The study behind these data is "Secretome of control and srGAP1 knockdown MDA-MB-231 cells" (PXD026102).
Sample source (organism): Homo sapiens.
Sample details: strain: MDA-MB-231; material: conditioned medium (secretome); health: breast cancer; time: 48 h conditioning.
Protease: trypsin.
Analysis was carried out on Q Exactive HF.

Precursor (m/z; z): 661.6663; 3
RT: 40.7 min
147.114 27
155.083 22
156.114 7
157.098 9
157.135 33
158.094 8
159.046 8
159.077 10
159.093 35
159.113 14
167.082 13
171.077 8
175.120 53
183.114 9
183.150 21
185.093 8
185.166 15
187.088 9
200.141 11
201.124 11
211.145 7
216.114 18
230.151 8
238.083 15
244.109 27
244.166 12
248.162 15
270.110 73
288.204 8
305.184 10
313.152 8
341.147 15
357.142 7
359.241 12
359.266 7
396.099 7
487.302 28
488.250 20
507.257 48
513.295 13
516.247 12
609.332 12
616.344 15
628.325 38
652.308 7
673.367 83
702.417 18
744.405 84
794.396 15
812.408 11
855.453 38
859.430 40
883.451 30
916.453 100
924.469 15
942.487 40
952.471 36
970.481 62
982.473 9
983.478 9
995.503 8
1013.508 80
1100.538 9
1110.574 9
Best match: GWLRDPSASPGDAGEQAIR, 0.99
PTMs: none
Calculated mass: 1981.9606 Da
Precursor mass error: +8.3 ppm
Bonds covered: 15 of 18
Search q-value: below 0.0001
Protein match: Vinculin (VCL, P18206)
Species: Homo sapiens
Precursor neutral mass: 1981.977 Da
Peak assignments: 175.120 y1, 288.204 y2, 359.241 y3, 487.302 y4, 616.344 y5, 673.367 y6, 744.405 y7, 859.430 y8, 916.453 y9, 1013.508 y10, 507.257 y10++, 1100.538 y11, 244.109 b2, 513.295 b4, 628.325 b5, 812.408 b7, 883.451 b8, 970.481 b9, 158.094 y1-NH3, 995.503 y10-H2O, 794.396 b7-H2O, 952.471 b9-H2O, 216.114 a2, 855.453 a8, 942.487 a9, 155.083 int(PG), 157.098 int(PS-CO), 159.077 int(SA), 167.082 int(PS-H2O), 185.093 int(PS), 270.110 int(PGD), 313.152 int(ASPG), 341.147 int(PGDA), 357.142 int(SPGD), 159.093 W immonium